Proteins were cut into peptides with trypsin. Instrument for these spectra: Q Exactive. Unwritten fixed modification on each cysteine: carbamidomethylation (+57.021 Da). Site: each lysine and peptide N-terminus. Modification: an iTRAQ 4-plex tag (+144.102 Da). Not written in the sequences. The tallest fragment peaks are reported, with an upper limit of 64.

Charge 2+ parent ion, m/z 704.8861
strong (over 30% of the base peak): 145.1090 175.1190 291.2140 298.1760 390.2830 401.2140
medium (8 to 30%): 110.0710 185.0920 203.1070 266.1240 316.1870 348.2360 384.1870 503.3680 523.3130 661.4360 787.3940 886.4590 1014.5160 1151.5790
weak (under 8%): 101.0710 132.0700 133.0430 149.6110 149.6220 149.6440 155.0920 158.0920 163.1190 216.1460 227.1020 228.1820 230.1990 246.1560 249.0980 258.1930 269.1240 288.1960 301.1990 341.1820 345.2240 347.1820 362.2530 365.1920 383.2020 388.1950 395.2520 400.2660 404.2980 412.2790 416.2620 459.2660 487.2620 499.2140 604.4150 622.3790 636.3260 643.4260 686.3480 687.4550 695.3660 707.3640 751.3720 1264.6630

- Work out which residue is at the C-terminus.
  R (arginine).

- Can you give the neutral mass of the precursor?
  1407.758 Da, i.e. (m/z − 1.00728) × 2.

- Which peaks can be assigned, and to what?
  y(1)+ 175.1190, y(3)+ 401.2140, y(6)+ 686.3480, y(7)+ 787.3940, y(8)+ 886.4590, y(9)+ 1014.5160, y(10)+ 1151.5790, b(1)+ 258.1930, b(2)+ 395.2520, b(3)+ 523.3130, b(4)+ 622.3790, y(1)-NH3+ 158.0920, y(3)-H2O+ 383.2020, y(3)-NH3+ 384.1870, y(4)-NH3+ 499.2140, a(1)+ 230.1990, internal HQV 365.1920, immonium Q 101.0710, immonium H 110.0710, tag ion 145.1090

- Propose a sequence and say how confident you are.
  IHQVTGLDPER
Estimated probability: 99%
Other possibilities: none

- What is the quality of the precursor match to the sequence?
  Taking 704.8869 as the calculated m/z, the error equals -1.1 ppm.

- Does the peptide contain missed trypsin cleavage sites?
  No site was missed.

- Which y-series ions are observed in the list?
  y1, y3, y6, y7, y8, y9 and y10.

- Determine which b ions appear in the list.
  b1, b2, b3 and b4.